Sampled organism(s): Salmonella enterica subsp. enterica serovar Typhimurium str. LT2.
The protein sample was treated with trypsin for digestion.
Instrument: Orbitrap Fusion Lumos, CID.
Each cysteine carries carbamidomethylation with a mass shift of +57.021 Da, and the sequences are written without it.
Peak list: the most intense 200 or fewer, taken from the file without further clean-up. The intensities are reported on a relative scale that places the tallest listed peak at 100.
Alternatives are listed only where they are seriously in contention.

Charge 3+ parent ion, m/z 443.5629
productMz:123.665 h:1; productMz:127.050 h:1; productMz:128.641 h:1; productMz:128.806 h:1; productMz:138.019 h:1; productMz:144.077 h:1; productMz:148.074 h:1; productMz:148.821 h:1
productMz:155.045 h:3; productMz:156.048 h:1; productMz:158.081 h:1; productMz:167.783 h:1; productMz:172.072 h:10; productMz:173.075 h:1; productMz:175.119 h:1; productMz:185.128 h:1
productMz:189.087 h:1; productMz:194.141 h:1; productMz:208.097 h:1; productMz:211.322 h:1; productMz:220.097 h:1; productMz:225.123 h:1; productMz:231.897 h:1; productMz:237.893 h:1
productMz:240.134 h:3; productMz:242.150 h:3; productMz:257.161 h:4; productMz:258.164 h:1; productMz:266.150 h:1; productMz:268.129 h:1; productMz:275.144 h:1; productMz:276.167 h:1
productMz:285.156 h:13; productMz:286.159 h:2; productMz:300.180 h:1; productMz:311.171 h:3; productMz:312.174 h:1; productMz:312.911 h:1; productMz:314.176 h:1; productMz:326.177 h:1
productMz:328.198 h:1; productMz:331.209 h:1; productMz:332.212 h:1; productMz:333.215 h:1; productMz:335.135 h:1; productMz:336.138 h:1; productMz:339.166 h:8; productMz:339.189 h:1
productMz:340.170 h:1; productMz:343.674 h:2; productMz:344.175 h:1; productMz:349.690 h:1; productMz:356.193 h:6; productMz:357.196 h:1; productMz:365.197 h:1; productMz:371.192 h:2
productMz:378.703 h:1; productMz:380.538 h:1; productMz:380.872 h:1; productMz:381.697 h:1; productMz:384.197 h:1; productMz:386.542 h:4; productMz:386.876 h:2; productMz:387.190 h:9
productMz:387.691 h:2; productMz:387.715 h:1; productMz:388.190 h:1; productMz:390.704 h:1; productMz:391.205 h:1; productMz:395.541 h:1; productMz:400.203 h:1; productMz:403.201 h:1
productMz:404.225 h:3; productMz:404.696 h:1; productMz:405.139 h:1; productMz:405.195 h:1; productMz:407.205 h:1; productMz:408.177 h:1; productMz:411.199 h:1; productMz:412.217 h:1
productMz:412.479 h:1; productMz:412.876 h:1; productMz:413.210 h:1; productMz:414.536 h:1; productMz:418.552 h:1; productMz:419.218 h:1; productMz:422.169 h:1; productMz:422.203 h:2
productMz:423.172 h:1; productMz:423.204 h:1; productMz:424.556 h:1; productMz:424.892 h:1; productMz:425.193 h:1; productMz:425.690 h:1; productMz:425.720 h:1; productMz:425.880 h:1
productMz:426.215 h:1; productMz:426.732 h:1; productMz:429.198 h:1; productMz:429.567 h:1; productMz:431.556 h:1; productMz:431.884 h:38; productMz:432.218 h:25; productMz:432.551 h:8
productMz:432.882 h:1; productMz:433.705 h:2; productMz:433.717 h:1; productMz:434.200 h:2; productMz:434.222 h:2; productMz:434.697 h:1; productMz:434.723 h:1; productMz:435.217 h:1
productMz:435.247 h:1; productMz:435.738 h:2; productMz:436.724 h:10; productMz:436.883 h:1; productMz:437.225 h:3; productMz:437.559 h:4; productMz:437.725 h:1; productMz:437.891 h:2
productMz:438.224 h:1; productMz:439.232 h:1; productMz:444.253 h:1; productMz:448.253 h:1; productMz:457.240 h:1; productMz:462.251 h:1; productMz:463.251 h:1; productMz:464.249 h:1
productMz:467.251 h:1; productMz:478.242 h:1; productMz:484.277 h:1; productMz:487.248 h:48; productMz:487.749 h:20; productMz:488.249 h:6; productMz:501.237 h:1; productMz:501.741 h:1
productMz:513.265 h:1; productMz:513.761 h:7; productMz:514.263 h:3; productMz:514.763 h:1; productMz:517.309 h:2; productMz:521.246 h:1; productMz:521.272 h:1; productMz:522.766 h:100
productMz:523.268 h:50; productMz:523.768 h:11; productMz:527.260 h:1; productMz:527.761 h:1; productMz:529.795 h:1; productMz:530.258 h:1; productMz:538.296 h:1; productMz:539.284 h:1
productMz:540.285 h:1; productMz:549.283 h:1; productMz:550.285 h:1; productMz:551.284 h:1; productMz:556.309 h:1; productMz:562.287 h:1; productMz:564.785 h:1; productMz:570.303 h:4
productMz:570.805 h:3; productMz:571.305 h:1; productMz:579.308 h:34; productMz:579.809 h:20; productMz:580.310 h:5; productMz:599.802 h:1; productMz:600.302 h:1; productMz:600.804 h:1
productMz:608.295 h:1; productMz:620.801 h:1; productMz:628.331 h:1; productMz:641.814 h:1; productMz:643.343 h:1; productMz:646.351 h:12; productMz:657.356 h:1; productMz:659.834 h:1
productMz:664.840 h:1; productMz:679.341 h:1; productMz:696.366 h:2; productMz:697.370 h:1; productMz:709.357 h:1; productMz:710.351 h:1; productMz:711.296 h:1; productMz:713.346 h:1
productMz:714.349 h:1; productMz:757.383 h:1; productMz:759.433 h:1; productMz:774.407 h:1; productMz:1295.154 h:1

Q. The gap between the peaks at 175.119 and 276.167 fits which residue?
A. The gap amounts to 101.048; the matching residue is threonine (T) at residue mass 101.048.

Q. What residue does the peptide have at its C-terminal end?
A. Arginine, symbol R.

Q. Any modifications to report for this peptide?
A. No modification to report.

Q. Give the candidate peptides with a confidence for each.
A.
* GNIATVSHCLTR (secure, 99%)

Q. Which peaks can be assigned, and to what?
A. y1 at 175.119; y2 at 276.167; y4 at 549.283; y4^2+ at 275.144; y5^2+ at 343.674; y6^2+ at 387.190; y7^2+ at 436.724; y8^2+ at 487.248; y9^2+ at 522.766; y10^2+ at 579.308; y10^3+ at 386.542; y11^3+ at 424.556; b2 at 172.072; b3 at 285.156; b4 at 356.193; b5 at 457.240; b6 at 556.309; b7 at 643.343; b8^2+ at 390.704; b10^2+ at 527.260; y8-18^2+ at 478.242; y9-18^2+ at 513.761; y10-18^2+ at 570.303; b2-17 at 155.045; b3-17 at 268.129; b4-17 at 339.166; b6-18 at 538.296; b6-17 at 539.284; b8-18^2+ at 381.697; a2 at 144.077; a3 at 257.161; a4 at 328.198; p-18^3+ at 437.559; p^2+ at 664.840; IA internal at 185.128; b2-17 iso1 at 156.048; b2 iso1 at 173.075; a3 iso1 at 258.164; b3 iso1 at 286.159; b4-17 iso1 at 340.170; y5^2+ iso1 at 344.175; b4 iso1 at 357.196; y10^3+ iso1 at 386.876; y6^2+ iso1 at 387.691; y6^2+ iso2 at 388.190; b8^2+ iso1 at 391.205; y11^3+ iso1 at 424.892; y7^2+ iso1 at 437.225; y7^2+ iso2 at 437.725; p-18^3+ iso1 at 437.891; p-18^3+ iso2 at 438.224; y8^2+ iso1 at 487.749; y8^2+ iso2 at 488.249; y9-18^2+ iso1 at 514.263; y9-18^2+ iso2 at 514.763; y9^2+ iso1 at 523.268; y9^2+ iso2 at 523.768; b10^2+ iso1 at 527.761; b6-17 iso1 at 540.285; y4 iso1 at 550.285; y10-18^2+ iso1 at 570.805; y10-18^2+ iso2 at 571.305; y10^2+ iso1 at 579.809; y10^2+ iso2 at 580.310